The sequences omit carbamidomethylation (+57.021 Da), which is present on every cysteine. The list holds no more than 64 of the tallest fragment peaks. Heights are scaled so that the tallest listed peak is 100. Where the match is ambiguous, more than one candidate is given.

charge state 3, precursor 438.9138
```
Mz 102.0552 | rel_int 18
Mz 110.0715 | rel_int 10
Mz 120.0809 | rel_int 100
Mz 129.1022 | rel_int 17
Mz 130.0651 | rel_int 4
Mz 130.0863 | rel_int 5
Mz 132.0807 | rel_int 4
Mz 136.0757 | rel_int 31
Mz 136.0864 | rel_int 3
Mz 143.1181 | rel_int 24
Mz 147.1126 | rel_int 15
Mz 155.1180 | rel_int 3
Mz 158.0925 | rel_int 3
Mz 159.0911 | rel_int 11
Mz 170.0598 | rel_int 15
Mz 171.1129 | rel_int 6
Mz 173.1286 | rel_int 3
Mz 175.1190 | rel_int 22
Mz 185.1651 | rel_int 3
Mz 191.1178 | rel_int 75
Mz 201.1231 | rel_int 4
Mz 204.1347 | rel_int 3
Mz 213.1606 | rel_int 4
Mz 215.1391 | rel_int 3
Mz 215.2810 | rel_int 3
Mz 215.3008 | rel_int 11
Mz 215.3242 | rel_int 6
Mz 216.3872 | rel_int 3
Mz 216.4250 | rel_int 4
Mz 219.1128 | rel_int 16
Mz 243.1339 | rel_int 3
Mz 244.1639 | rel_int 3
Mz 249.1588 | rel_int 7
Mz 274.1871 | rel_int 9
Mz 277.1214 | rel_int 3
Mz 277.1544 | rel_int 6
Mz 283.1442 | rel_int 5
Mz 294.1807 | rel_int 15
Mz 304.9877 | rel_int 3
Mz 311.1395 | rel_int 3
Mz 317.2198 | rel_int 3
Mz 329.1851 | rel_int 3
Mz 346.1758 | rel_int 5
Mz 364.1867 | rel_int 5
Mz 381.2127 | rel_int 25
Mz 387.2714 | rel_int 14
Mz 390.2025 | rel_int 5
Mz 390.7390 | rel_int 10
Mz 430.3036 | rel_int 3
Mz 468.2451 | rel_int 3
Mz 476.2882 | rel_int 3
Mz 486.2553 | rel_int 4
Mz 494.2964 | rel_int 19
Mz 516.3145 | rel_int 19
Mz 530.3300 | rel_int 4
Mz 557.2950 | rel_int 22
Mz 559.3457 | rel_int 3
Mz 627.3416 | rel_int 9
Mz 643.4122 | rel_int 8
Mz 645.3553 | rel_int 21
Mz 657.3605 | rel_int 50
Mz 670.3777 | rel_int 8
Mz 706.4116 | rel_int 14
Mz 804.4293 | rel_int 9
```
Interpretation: KELDALEEIVR
P(correct): 0.99
Other contenders: none
Modifications: none | Elemental formula: C57H99N15O20 | Theoretical neutral mass: 1313.7191 Da | Precursor mass error: +0.4 ppm | Matched intensity: 20% | Stretches of unproven order: K1-D4
Assigned peaks: {"y1 +R": 175.1190, "y2 +V": 274.1871, "y3 +I": 387.2714, "y4 +E": 516.3145, "y5 +E": 645.3553, "b4": 486.2553, "b5 +A": 557.2950, "b6 +L": 670.3777, "y1-NH3": 158.0925, "y5-H2O": 627.3416, "b4-H2O": 468.2451, "E immonium": 102.0552}

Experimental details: Enzyme: trypsin. Which instrument and fragmentation? Q Exactive HF-X and HCD.